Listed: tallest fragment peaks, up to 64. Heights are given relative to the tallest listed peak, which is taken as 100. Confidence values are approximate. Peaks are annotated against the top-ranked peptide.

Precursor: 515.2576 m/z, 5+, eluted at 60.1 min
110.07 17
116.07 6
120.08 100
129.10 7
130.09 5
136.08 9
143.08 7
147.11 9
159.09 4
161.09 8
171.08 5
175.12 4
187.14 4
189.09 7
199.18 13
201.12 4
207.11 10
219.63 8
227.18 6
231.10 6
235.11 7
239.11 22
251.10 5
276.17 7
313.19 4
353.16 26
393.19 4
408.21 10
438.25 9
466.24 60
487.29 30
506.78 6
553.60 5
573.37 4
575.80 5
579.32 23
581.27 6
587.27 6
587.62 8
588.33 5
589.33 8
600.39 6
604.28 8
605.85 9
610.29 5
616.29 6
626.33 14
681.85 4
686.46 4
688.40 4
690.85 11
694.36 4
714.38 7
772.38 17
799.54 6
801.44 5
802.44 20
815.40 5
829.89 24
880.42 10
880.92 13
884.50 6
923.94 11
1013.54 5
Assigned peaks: 120.08 imm F, 466.24 b4+, 487.29 y5+, 353.16 b3+, 829.89 y14++, 579.32 b5+, 239.11 b2+, 772.38 y13++, 110.07 imm H, 626.33 y11++, 880.92 y15++ isotope, 199.18 int(IL-CO), 690.85 y12++, 923.94 y16++, 207.11 int(FS-CO), 880.42 y15++, 147.11 y1+, 438.25 a4+, 136.08 imm Y, 161.09 int(ST-CO), 129.10 y1-H2O+, 189.09 int(ST), 235.11 int(FS), 227.18 int(IL), 231.10 int(ET), 616.29 y16+++, 884.50 y8+, 171.08 int(ST-H2O), 130.09 y1-NH3+, 1013.54 y9+, 575.80 y10++, 553.60 y14+++, 681.85 y12-H2O++
Interpretation: THNILFSTDYETHEFHLPSGVK
Confidence in the match: 0.99
Mods: none
Explained intensity: 73%
Backbone bonds with an ion: 15 of 21
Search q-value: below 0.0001
Precursor neutral mass: 2571.252 Da

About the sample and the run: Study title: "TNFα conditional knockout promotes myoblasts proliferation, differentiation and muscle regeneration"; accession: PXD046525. Sample organism: Mus musculus. The study asks how loss of TNFα in muscle affects myoblast differentiation and which proteins in the TNFα pathway change. Primary myoblasts from floxed control and TNFα conditional knockout mice were differentiated for 2 days, and their nuclear and cytoplasmic proteins were profiled separately. Conditions of this sample: material: primary myoblasts; genotype: floxed control (Tnf flox); time: 2 days differentiation; extract: nuclear protein fraction. Proteolysis: trypsin. Fragmentation by HCD; spectra measured on Orbitrap Exploris 480.